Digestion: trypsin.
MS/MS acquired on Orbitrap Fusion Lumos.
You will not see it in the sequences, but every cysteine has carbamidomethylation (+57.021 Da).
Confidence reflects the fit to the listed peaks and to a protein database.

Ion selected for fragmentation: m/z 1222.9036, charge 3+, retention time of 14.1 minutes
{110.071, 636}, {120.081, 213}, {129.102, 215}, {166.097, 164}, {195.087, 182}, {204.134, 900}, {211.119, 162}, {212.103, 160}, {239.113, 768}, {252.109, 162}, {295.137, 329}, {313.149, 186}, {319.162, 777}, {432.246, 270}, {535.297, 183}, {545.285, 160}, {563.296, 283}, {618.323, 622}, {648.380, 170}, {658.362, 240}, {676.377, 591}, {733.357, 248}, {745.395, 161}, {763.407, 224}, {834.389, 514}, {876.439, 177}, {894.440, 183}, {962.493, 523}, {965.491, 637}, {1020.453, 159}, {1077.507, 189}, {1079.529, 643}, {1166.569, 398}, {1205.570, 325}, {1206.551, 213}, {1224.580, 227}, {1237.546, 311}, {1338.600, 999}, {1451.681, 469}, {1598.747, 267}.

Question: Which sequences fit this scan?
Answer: HTGPGLLSMANSGPNTNGSQFFLTCDKTDWLDGK
Confidence in the match: almost certain

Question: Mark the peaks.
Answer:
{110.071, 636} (imm H), {120.081, 213} (imm F), {129.102, 215} (y1-H2O), {166.097, 164} (n/a), {195.087, 182} (n/a), {204.134, 900} (y2), {211.119, 162} (a2), {212.103, 160} (int. PN), {239.113, 768} (b2), {252.109, 162} (n/a), {295.137, 329} (int. PNT-H2O), {313.149, 186} (int. PNT), {319.162, 777} (y3), {432.246, 270} (y4), {535.297, 183} (a6), {545.285, 160} (b6-H2O), {563.296, 283} (b6), {618.323, 622} (y5), {648.380, 170} (a7), {658.362, 240} (b7-H2O), {676.377, 591} (b7), {733.357, 248} (y6), {745.395, 161} (b8-H2O), {763.407, 224} (b8), {834.389, 514} (y7), {876.439, 177} (b9-H2O), {894.440, 183} (b9), {962.493, 523} (y8), {965.491, 637} (b10), {1020.453, 159} (n/a), {1077.507, 189} (y9), {1079.529, 643} (b11), {1166.569, 398} (b12), {1205.570, 325} (b13-H2O), {1206.551, 213} (b13-NH3), {1224.580, 227} (n/a), {1237.546, 311} (y10), {1338.600, 999} (y11), {1451.681, 469} (y12), {1598.747, 267} (y13).

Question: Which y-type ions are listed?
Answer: y2, y3, y4, y5, y6, y7, y8, y9, y10, y11, y12 and y13.